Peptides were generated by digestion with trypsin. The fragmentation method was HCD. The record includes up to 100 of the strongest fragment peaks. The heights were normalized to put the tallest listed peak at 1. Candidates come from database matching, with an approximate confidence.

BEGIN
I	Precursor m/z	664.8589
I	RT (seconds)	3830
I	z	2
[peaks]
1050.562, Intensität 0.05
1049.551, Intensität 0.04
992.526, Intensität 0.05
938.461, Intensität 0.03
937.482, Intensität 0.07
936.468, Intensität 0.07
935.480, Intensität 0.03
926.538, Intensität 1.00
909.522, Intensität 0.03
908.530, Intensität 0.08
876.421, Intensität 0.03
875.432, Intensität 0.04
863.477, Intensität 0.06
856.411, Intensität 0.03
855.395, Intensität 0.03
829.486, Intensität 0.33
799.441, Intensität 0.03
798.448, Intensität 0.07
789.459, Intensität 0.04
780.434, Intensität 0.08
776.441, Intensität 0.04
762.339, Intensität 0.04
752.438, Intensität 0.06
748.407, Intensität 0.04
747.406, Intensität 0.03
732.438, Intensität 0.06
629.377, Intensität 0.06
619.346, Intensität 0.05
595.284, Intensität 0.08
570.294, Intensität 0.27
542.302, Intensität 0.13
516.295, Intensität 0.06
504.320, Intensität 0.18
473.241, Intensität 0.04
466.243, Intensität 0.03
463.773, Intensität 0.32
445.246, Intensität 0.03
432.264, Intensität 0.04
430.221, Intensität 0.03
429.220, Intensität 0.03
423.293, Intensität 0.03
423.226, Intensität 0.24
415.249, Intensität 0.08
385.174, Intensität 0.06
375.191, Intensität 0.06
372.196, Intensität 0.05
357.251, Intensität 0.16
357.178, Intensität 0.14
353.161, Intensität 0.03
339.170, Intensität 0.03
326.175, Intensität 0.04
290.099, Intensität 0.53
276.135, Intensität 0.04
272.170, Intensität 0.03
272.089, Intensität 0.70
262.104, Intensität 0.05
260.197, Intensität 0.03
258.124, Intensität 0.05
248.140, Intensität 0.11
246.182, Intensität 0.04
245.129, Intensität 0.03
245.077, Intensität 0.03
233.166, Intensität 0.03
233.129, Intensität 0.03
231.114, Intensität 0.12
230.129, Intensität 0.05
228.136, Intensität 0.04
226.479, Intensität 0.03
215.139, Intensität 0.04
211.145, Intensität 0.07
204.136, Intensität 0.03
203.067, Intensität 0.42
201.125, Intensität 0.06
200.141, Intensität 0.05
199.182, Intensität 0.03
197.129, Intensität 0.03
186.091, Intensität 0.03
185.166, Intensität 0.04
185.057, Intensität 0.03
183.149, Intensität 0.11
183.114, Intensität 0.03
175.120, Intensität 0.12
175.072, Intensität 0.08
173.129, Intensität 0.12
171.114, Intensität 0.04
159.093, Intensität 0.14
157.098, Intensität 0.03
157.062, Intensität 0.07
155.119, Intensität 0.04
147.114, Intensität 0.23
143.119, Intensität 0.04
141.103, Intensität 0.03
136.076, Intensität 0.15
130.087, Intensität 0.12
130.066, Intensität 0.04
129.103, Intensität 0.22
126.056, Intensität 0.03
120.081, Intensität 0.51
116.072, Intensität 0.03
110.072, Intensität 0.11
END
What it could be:
1) SDSLPPLDFPLK, secure, 99%
Modifications: none | Molecular formula: C62H97N13O19 | Explained intensity: 64% | Bond coverage: 10 of 11 | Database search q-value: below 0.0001 | Measured neutral mass: 1327.703 Da | Order not shown by the fragments: S1-D2
Labelled peaks:
ion	m/z
imm. F	120.081
y1-H2O	129.103
y1-NH3	130.087
y1	147.114
SL-CO internal	173.129
a2	175.072
SL-H2O internal	183.114
LP-CO internal	183.149
b2-H2O	185.057
SL internal	201.125
b2	203.067
LP internal	211.145
FP internal	245.129
y2	260.197
a3	262.104
b3-H2O	272.089
b3	290.099
PLD internal	326.175
y3	357.251
b4-H2O	385.174
y7^2	415.249
PPLD internal	423.226
y8^2	463.773
PLDF internal	473.241
y4	504.320
PPLDF internal	570.294
y5	619.346
y6	732.438
y7	829.486
y8-H2O	908.530
y8	926.538